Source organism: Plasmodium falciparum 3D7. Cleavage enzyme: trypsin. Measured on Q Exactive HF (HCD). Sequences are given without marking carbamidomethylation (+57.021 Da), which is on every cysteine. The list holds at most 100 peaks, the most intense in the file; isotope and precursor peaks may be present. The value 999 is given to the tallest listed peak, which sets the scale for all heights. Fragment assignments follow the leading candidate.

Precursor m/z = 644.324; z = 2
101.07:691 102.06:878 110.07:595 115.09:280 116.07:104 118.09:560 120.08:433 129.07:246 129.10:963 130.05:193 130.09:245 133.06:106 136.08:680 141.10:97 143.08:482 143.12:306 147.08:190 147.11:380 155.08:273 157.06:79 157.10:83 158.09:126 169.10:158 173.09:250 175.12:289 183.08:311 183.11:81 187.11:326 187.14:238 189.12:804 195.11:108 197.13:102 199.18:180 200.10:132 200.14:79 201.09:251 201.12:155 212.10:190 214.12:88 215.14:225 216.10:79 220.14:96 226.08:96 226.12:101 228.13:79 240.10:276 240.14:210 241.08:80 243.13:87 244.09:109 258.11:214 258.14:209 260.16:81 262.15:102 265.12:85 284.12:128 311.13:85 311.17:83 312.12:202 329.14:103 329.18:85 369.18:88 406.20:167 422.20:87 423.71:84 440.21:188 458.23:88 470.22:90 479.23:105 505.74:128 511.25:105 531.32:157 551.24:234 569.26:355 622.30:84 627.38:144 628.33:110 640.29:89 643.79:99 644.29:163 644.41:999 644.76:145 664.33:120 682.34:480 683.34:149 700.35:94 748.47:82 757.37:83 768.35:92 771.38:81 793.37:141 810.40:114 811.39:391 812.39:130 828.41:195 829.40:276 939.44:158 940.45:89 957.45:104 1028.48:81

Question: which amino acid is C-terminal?
V (valine).

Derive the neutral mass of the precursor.
Computed: 1286.633 Da. Method: (m/z − 1.00728) × 2.

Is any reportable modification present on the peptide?
None to report.

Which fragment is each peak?
ion	m/z
a1	102.06
y2	189.12
imm Q	101.07
y1	118.09
b6-H2O	682.34
b7-H2O	811.39
b5-H2O	569.26
b2-H2O	183.08
b7	829.40
b2	201.09
a2	173.09
b3-H2O	312.12
b4-H2O	440.21
b7-H2O++	406.20
b8-H2O	939.44
b6-H2O 13C	683.34
b7-H2O 13C	812.39
b9-H2O++	505.74
b8++	479.23
b8	957.45
int(EQA)	329.14
b6	700.35
b8-H2O++	470.22
int(AAA)	214.12
b4	458.23
int(EQA-H2O)	311.13
int(AEK)	329.18
int(AEK-H2O)	311.17
y3	260.16

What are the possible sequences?
EAEKELEQAAAV
Estimated confidence: high

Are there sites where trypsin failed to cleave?
1 missed: after K4.

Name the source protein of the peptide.
GTP-binding nuclear protein Ran (P38545), residues 194 to 205.